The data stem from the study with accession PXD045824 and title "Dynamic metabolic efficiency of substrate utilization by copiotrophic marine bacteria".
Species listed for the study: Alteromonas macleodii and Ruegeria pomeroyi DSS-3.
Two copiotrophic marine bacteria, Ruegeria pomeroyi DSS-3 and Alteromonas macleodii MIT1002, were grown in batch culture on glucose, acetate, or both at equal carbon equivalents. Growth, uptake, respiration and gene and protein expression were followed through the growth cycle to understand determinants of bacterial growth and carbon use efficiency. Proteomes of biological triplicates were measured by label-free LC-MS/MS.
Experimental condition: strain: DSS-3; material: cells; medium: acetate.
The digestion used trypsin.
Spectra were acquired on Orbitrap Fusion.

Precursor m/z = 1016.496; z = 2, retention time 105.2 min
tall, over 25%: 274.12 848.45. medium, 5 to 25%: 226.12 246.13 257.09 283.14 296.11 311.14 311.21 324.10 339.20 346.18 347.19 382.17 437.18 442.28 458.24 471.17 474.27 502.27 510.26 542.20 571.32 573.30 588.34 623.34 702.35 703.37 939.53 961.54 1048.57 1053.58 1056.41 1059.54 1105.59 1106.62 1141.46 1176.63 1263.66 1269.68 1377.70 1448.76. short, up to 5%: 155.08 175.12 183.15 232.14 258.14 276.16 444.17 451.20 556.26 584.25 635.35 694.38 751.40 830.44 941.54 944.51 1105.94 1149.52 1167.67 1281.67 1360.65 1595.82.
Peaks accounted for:
y2	276.16
y3	347.19
y4	510.26
y5	623.34
y6	694.38
y7	751.40
y8	848.45
y9	961.54
y10	1048.57
y11	1105.59
y12	1176.63
y13	1263.66
y14	1377.70
y16	1595.82
b2	274.12
b3	437.18
b4	584.25
y2-H2O	258.14
y8-H2O	830.44
y9-NH3	944.51
a2	246.13
a4	556.26
internal-PG	155.08
internal-PGA	226.12
internal-YF-CO	283.14
internal-C(+57.02)Y-CO	296.11
internal-YF	311.14
internal-C(+57.02)Y	324.10
internal-IPGA	339.20
internal-YFA	382.17
internal-C(+57.02)YF	471.17
internal-PGALY	502.27
internal-C(+57.02)YFA	542.20
internal-PGALYA	573.30
Candidates:
1) LC(+57.02)YFANSAGSIPGALYAEK (near certain, 99%)
PTMs: carbamidomethylation on C2; Monoisotopic mass: 2030.9772 Da; Backbone bonds with an ion: 16 of 18; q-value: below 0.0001; Protein match: Taurine--pyruvate aminotransferase (tpa, Q5LVM7); Position in protein: 86-104; Species: Ruegeria pomeroyi; Measured neutral mass: 2030.977 Da; Order not shown by the fragments: L1-C2, E18-K19